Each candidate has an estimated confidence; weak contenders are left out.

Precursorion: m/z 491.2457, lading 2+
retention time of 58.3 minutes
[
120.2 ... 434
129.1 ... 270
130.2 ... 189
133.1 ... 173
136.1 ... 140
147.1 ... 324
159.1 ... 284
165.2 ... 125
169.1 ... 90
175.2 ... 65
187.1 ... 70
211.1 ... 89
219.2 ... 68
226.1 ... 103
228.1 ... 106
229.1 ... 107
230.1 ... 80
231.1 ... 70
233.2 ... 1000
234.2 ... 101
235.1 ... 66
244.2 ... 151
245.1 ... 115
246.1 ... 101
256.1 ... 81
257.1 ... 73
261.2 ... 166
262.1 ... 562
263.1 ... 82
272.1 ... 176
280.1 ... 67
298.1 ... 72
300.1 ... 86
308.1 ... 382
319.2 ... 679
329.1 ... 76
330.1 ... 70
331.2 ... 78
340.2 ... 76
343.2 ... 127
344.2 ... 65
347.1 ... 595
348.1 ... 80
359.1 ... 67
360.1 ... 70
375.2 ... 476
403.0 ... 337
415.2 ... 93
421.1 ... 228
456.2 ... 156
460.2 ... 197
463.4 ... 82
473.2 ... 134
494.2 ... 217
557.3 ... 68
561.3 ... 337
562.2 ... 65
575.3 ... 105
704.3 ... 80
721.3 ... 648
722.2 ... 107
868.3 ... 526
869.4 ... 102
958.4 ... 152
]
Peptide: LFC(cam)WIDK
Estimated confidence: likely
Not ruled out: LFC(cam)WLDK (long shot)
Peaks accounted for for the leading candidate:
147.1: y1 +K
262.1: y2 +D
375.2: y3 +I
561.3: y4 +W
721.3: y5 +C(cam)
868.3: y6 +F
261.2: b2 +LF
421.1: b3 +C(cam)
129.1: y1-18
704.3: y5-17
233.2: a2
120.2: imm(F)
159.1: imm(W)
562.2: y4 isotope
722.2: y5 isotope
869.4: y6 isotope

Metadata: Source organism: Homo sapiens. Cells lysed in T-PER with sonication, FASP trypsin digestion, high-pH reversed-phase tip fractionation into six fractions; nanoLC C18 80-min gradient on Orbitrap Fusion Lumos, DDA with HCD and ion-trap MS2. Experimental condition: run type: fraction series; strain: HCCLM3; material: cultured cells; health: hepatocellular carcinoma; medium: DMEM with 10% fetal bovine serum; extract: whole-cell lysate tryptic peptides, high-pH reversed-phase fractionated; fraction: 1. The enzyme used for digestion was trypsin. Precursors were fragmented using HCD. Fragment masses are of low resolution, good to about 0.5 m/z.